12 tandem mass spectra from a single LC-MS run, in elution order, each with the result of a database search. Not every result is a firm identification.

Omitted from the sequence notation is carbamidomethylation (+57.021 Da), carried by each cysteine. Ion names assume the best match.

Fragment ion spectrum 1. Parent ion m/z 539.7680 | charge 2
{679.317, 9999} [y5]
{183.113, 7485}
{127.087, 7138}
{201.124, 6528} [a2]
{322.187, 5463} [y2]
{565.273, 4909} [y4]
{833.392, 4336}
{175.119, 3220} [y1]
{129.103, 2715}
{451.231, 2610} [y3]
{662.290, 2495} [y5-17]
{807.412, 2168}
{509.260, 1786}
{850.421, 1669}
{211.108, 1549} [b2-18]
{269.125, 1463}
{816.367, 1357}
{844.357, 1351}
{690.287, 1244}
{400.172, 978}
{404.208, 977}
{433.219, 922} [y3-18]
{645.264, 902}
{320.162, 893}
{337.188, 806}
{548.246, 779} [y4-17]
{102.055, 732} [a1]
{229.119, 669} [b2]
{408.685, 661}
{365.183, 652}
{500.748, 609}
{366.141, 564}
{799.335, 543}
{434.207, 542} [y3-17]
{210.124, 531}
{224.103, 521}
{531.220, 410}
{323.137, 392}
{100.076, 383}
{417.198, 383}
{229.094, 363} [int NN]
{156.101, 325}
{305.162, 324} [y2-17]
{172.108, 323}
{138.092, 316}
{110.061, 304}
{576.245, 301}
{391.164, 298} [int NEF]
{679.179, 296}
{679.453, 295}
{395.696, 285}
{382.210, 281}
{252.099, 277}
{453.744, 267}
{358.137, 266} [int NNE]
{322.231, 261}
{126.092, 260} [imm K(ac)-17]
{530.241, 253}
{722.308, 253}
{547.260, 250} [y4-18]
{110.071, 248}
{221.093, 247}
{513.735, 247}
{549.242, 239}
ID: EVK[Acetyl]NNEFR via the M+1 peak
Match probability: 90%
Could also be: none found
Calculated monoisotopic mass: 1076.5251 Da
Observed mass: 1077.521 Da (M+1 peak)

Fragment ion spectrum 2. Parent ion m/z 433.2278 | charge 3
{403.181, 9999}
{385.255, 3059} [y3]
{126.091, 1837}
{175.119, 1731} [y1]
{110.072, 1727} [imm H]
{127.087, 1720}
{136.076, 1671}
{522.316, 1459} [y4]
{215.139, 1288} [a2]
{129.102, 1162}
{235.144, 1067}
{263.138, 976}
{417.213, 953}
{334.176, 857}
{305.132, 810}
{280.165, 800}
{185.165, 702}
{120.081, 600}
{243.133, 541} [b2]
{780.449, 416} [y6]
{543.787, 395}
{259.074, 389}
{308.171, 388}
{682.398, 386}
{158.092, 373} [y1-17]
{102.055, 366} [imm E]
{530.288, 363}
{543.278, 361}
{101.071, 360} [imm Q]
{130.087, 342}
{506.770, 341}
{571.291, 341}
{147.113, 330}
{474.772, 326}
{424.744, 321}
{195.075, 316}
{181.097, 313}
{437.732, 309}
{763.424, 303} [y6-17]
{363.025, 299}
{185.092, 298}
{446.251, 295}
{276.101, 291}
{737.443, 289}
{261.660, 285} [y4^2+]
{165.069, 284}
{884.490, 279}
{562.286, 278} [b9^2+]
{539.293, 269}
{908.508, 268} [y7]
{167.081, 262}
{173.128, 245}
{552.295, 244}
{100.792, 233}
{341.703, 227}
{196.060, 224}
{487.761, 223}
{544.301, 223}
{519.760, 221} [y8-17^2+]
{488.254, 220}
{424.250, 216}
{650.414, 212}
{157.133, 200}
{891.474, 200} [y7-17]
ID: IEM[Oxidation]QSK[Carbamyl]HPIR
Match probability: 80%
Could also be: none found
Observed mass: 1296.662 Da

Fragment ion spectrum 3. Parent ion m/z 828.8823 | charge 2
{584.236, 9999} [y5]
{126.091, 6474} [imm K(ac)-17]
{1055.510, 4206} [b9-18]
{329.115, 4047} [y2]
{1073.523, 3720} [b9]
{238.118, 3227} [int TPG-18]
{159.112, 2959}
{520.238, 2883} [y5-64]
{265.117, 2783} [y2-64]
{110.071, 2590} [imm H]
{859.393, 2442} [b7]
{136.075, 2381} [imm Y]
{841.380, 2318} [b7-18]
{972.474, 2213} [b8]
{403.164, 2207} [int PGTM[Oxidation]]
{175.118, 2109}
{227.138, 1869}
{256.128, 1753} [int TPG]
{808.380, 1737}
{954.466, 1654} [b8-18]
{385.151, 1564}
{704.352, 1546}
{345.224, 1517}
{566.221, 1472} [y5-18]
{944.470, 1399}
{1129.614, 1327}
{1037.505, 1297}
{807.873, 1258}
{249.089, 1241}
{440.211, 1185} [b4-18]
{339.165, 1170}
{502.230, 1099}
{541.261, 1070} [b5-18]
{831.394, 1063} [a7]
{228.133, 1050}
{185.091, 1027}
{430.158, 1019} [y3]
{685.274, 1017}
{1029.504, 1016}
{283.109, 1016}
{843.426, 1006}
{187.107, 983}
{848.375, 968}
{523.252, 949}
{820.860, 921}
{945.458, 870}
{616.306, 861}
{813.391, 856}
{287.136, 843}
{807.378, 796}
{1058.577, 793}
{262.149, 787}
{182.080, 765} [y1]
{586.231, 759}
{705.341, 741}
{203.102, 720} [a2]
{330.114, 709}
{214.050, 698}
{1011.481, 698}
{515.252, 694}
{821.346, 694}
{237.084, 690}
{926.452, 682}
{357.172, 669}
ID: ETGK[Acetyl]TYHITPGTM[Oxidation]Y
Match probability: 90%
Could also be: none found
Calculated monoisotopic mass: 1655.7501 Da
Observed mass: 1655.750 Da

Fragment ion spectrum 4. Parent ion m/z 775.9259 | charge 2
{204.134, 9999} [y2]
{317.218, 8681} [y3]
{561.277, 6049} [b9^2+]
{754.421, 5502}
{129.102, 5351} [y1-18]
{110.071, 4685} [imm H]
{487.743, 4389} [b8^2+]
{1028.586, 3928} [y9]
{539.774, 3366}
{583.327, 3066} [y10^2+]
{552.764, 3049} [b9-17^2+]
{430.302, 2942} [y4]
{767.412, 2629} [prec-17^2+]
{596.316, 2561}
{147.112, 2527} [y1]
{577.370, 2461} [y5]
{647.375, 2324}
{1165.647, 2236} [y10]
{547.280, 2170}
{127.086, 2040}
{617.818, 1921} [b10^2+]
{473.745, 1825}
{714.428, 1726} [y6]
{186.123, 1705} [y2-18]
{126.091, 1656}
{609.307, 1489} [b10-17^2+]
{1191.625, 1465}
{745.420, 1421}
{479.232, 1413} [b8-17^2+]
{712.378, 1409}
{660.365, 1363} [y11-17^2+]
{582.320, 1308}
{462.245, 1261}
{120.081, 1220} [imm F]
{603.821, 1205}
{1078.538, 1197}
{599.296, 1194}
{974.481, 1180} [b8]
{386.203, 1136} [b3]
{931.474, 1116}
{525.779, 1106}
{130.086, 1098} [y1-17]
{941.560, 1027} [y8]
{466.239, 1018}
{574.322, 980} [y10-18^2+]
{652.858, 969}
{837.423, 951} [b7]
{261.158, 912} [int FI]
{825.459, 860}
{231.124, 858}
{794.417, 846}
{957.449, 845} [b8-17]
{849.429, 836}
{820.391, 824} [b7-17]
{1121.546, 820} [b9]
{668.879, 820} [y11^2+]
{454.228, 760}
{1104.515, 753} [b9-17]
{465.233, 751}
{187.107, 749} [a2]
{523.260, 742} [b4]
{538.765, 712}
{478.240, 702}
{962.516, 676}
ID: VDK[Carbamyl]HSNLHFIIGK
Match probability: 85%
Could also be: none found
Calculated monoisotopic mass: 1549.8365 Da
Observed mass: 1549.837 Da

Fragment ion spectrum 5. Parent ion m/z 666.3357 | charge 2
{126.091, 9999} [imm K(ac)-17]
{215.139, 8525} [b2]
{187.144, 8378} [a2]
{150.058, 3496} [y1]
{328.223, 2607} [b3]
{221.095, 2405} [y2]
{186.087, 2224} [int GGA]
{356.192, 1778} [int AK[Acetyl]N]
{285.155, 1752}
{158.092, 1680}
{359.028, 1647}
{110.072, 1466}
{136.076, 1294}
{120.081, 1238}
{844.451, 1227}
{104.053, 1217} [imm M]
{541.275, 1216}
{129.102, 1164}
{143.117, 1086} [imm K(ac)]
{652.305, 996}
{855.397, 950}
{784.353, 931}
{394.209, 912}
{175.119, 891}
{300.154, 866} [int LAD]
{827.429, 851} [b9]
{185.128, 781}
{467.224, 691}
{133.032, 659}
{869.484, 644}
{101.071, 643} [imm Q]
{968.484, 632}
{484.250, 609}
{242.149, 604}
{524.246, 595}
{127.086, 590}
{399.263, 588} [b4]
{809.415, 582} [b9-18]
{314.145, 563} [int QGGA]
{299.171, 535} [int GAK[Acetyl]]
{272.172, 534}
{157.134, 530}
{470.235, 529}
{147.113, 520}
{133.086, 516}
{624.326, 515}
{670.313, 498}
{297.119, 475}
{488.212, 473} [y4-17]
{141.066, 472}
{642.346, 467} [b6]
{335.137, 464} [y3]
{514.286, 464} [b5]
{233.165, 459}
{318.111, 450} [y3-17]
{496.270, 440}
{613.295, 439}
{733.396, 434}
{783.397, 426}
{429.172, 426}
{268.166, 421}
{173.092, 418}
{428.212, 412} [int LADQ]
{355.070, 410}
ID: TLLADQGGAK[Acetyl]NAM
Match probability: 99%
Could also be: none found
Calculated monoisotopic mass: 1330.6551 Da
Observed mass: 1330.657 Da

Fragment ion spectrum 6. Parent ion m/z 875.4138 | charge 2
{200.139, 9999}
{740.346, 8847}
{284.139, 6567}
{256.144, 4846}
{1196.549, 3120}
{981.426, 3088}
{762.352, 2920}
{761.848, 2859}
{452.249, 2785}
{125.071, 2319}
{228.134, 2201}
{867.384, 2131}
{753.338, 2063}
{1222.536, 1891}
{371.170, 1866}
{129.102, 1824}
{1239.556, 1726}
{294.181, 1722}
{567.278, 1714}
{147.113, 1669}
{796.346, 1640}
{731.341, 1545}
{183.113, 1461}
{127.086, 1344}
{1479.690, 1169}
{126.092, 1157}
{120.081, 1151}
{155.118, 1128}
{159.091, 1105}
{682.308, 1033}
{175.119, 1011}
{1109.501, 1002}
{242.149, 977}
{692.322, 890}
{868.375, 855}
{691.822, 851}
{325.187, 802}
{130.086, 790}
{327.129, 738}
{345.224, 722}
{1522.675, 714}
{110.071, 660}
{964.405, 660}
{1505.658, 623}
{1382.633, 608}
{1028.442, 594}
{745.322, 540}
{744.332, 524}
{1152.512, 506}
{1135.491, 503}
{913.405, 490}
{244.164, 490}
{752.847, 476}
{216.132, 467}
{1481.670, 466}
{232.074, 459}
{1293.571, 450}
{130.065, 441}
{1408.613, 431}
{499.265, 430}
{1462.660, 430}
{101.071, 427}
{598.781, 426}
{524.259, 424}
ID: no confident match
Observed mass: 1748.813 Da

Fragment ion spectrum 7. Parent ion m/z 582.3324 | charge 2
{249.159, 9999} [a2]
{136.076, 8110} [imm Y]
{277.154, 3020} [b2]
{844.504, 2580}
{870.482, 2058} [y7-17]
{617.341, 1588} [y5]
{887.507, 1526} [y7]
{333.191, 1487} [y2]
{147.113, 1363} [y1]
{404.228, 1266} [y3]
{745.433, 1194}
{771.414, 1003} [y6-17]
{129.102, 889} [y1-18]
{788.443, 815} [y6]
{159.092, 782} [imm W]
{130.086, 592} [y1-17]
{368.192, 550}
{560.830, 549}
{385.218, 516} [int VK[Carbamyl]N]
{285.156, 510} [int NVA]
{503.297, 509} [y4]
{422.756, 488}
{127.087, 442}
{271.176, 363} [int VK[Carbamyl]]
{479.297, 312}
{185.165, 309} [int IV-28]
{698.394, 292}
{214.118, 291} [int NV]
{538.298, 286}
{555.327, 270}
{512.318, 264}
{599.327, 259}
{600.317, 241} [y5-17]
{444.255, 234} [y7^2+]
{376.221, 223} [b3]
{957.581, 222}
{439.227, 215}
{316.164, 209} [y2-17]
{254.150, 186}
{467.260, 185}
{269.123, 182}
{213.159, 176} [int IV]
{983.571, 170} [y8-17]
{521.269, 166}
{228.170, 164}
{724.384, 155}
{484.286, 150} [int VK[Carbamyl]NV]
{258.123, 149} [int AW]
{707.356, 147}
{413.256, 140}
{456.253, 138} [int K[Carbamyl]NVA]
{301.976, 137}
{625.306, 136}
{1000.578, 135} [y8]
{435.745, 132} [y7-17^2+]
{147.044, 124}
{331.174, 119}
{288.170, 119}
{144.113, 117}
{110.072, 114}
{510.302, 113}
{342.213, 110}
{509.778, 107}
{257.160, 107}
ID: YIVK[Carbamyl]NVAWK
Match probability: 90%
Could also be: none found
Calculated monoisotopic mass: 1162.6499 Da
Observed mass: 1162.650 Da

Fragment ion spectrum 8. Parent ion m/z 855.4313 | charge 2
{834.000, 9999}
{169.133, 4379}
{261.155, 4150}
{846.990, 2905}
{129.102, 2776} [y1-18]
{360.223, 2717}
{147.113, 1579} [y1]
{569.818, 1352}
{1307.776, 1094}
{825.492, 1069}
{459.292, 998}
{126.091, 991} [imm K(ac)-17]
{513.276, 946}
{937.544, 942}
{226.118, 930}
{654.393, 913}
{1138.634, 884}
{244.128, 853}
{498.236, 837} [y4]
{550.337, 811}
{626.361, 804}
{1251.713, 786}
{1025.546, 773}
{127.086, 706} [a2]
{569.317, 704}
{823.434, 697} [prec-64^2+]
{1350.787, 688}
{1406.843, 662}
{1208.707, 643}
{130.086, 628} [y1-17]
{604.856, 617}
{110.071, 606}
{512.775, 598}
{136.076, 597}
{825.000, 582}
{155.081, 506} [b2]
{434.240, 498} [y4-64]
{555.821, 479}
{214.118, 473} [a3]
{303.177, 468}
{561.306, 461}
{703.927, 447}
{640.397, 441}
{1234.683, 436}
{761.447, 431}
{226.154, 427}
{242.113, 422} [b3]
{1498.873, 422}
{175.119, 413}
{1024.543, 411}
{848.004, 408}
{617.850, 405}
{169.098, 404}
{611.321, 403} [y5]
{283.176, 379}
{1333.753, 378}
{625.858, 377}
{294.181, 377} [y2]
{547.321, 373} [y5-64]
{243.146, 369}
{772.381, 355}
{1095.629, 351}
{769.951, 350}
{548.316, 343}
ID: PGSSSGGSK[Acetyl]AQLIGM[Oxidation]FK
Match probability: 70%
Could also be: none found
Observed mass: 1708.848 Da

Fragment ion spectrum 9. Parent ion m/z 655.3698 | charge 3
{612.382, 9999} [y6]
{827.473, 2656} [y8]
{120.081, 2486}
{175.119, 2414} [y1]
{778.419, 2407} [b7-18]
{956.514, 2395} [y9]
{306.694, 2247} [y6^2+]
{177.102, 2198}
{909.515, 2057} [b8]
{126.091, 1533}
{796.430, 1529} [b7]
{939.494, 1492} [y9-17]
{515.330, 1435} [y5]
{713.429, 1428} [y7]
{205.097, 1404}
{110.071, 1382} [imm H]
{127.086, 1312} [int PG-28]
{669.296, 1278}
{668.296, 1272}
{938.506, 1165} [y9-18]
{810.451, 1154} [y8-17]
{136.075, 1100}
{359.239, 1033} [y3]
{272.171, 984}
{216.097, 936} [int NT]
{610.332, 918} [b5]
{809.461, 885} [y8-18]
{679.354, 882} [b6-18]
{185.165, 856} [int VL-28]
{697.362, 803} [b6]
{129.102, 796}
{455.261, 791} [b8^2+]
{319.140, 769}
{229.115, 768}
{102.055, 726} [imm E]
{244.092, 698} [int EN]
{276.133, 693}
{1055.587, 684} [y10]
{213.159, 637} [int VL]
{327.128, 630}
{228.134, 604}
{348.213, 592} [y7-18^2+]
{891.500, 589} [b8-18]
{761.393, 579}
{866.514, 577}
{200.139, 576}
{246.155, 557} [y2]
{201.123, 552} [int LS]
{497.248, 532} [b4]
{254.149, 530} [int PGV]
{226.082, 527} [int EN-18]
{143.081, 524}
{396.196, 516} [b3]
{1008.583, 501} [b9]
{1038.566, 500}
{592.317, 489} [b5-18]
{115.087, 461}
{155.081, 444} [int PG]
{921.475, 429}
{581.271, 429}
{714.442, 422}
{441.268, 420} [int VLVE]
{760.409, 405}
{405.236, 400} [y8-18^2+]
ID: SK[Carbamyl]HTLSVLVENTPGVLAR
Match probability: 90%
Could also be: none found
Calculated monoisotopic mass: 1963.0851 Da
Observed mass: 1963.088 Da

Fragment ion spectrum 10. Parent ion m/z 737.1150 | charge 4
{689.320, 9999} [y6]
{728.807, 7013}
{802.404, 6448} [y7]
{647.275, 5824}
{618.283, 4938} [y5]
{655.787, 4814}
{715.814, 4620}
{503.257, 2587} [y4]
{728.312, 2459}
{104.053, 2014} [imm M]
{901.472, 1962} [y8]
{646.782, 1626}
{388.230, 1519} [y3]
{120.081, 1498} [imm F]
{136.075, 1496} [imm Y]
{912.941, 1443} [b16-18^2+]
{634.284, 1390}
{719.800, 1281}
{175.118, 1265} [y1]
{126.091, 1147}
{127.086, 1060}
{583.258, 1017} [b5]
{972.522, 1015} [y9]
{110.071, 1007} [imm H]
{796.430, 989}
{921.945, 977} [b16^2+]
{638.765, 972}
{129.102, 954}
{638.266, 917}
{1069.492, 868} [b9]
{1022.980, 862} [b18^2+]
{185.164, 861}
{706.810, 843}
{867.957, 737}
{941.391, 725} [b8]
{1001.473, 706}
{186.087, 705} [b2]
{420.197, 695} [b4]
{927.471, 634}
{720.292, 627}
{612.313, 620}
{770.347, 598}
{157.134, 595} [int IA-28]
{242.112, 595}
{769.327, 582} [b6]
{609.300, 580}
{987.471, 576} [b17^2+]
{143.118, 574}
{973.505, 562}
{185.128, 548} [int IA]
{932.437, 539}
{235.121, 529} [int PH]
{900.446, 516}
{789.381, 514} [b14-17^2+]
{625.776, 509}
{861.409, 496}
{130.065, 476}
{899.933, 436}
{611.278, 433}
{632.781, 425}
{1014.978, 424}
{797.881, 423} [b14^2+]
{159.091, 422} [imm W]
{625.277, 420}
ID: ANPHYWGDKPAVK[Carbamyl]SFTMAVIADDNVR
Match probability: 65%
Could also be: ANPHYWGDK[Carbamyl]PAVKSFTMAVIADDNVR - 15%
Observed mass: 2944.431 Da

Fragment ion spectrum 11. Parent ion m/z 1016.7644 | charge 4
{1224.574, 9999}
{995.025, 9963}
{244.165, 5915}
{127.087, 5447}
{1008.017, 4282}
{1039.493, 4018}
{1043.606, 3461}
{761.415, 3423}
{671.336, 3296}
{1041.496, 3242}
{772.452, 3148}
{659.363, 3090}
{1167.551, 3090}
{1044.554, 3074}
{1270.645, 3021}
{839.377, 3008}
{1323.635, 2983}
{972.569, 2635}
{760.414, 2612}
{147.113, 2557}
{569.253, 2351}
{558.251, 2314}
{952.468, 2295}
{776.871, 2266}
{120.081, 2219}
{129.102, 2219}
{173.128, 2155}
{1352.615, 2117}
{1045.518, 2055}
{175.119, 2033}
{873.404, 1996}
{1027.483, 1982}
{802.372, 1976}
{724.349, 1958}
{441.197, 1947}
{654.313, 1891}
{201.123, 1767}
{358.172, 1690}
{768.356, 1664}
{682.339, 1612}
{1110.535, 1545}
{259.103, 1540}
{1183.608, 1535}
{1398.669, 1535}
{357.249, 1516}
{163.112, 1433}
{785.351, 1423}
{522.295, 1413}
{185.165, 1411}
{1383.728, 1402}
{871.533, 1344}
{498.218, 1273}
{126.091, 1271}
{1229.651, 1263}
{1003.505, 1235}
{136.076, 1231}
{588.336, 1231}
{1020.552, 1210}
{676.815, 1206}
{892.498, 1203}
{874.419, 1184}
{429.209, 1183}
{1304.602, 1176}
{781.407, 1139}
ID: none found
Observed mass: 4063.028 Da

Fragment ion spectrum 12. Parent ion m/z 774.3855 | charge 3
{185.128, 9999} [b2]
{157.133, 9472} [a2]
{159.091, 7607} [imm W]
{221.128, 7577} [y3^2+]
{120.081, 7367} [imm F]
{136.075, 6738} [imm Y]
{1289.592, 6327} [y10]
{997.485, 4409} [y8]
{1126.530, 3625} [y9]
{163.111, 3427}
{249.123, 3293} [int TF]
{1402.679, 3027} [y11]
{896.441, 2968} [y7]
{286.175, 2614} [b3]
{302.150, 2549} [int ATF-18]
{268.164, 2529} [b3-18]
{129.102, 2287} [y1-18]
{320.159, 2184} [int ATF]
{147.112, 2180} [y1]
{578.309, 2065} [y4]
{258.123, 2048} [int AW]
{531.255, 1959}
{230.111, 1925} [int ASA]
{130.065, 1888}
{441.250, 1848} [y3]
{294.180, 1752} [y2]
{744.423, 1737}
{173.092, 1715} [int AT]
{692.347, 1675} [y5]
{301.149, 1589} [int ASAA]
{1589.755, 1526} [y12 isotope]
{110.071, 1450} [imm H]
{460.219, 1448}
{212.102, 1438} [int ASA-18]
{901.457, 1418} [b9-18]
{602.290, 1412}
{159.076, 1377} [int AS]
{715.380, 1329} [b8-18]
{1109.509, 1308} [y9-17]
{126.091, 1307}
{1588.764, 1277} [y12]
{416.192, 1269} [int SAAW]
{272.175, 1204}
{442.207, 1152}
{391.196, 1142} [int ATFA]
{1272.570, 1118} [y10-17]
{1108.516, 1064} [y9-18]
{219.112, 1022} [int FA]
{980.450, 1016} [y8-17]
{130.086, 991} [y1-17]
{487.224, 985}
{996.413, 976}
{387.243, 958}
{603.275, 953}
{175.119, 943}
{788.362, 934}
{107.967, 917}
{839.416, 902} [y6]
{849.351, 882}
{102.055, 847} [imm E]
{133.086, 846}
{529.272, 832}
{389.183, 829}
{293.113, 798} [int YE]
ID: IATFASAAWLYETGFNHFFK
Match probability: 99%
Could also be: none found
Calculated monoisotopic mass: 2320.1317 Da
Observed mass: 2320.135 Da

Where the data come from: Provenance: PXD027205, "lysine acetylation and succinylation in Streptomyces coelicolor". The specimen is from Streptomyces coelicolor. The study maps lysine acetylation and succinylation in Streptomyces coelicolor and tests how deleting the sirtuin-type deacylases CobB1 and CobB2 changes them. Wild type was profiled for the acetylome, and wild type, ∆SccobB1 and ∆SccobB2 were quantified in three biological replicates after antibody enrichment of acetylated or succinylated peptides. Recorded for this sample: strain: M145; material: mycelium cells; medium: TSB with 50 mM glucose; time: log phase, 2 days. The peptides result from digestion with trypsin. The mass spectrometer used was Q Exactive HF-X, with HCD as the fragmentation method.